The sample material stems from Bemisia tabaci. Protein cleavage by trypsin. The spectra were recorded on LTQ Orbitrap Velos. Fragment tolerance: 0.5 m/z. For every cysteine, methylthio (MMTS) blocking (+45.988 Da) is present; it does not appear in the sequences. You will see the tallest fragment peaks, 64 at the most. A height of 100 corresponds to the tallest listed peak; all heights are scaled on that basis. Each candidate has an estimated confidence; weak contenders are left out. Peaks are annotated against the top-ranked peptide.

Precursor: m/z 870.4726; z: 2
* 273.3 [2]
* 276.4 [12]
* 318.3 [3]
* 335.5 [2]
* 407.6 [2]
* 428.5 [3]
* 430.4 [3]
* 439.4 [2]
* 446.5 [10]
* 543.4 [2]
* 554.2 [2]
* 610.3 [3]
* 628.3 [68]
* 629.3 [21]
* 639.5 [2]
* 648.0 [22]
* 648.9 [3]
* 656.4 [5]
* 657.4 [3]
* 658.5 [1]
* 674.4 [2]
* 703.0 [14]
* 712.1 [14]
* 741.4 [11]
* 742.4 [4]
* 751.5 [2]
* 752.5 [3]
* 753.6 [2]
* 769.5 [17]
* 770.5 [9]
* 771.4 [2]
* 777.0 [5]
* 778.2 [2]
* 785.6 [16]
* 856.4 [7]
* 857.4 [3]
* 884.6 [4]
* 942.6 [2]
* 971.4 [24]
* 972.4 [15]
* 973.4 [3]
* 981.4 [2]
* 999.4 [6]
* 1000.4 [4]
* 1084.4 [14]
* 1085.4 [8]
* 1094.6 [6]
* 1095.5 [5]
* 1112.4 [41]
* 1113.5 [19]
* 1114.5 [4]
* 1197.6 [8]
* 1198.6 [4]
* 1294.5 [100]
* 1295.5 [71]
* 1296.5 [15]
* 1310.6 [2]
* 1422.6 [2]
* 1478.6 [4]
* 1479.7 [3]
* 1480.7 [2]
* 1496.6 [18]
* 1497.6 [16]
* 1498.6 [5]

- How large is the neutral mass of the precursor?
  By the relation M = (m/z − 1.00728) × 2, M is 1738.931 Da.

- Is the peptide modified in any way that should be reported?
  Negative.

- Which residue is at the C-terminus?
  Lysine, written K.

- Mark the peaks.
  y(5) (628.3), y(6) (741.4), y(8) (971.4), y(9) (1084.4), y(10) (1197.6), y(11) (1294.5), y(11) 2+ (648.0), y(12) (1422.6), y(12) 2+ (712.1), y(13) 2+ (785.6), b(3) (318.3), b(6) (656.4), b(7) (769.5), b(8) (884.6), b(9) (999.4), b(10) (1112.4), b(12) (1310.6), b(13) (1496.6), y(5)-H2O (610.3), y(12)-H2O 2+ (703.0), b(7)-H2O (751.5), b(7)-NH3 (752.5), b(9)-H2O (981.4), b(10)-H2O (1094.6), b(13)-H2O (1478.6), y(5) isotope (629.3), b(6) isotope (657.4), y(6) isotope (742.4), b(7)-NH3 isotope (753.6), b(7) isotope (770.5), y(8) isotope (972.4), b(9) isotope (1000.4), y(9) isotope (1085.4), b(10) isotope (1113.5), y(10) isotope (1198.6), y(11) isotope (1295.5), b(13) isotope (1497.6)

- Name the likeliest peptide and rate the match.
  GIFQPLLDDIPTWPK
Assignment confidence: confident

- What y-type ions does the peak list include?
  y5, y6, y8, y9, y10, y11, y12 and y13.

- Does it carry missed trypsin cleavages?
  Count: 0.